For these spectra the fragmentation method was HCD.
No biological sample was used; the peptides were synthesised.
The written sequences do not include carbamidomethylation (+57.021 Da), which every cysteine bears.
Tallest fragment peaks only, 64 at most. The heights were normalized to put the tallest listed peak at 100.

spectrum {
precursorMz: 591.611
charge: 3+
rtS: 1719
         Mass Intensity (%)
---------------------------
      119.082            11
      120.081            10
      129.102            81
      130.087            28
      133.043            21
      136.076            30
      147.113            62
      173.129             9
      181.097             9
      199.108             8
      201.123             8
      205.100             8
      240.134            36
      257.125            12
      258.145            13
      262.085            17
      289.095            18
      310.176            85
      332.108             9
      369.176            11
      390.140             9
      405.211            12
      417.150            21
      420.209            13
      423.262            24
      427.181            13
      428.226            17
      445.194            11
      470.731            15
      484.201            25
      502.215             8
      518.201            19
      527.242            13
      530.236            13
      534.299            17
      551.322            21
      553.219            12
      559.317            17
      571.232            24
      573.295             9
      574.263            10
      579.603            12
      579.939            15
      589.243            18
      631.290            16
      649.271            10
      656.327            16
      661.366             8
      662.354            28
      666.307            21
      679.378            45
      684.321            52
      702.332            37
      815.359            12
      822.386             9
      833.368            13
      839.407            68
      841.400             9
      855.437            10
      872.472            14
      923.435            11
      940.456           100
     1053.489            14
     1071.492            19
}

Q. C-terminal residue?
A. K = lysine.

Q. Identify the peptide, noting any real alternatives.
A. EKEDSLMTCQQIYK
Posterior probability: 99%
Runners-up: -

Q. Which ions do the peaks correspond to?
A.
129.10  y1-H2O
130.09  y1-NH3
133.04  imm C(cam)
136.08  imm Y
147.11  y1
173.13  internal SL-CO
201.12  internal SL
240.13  b2-H2O
257.13  internal QQ
258.15  b2
262.09  internal TC
289.10  internal CQ
310.18  y2
332.11  internal EDS
369.18  b3-H2O
405.21  internal QIY
420.21  y6^2
423.26  y3
445.19  internal EDSL
470.73  y7^2
484.20  b4-H2O
502.22  b4
518.20  internal TCQQ
527.24  y8-H2O^2
530.24  internal CQQI
534.30  y4-NH3
551.32  y4
571.23  b5-H2O
589.24  b5
662.35  y5-NH3
679.38  y5
684.32  b6-H2O
702.33  b6
815.36  b7-H2O
822.39  y13^2
833.37  b7
839.41  y6
923.44  y7-NH3
940.46  y7
1053.49  y8-H2O
1071.49  y8

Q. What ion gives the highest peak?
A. The ion y7 accounts for m/z 940.456: the last 7 residues (TCQQIYK), charge 1+.

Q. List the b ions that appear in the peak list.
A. b2, b4, b5, b6 and b7.

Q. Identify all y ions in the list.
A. y1, y2, y3, y4, y5, y6, y7, y8 and y13.

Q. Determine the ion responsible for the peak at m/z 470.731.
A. The signal at m/z 470.731 corresponds to y7^2, namely the last 7 residues (TCQQIYK), charge 2+.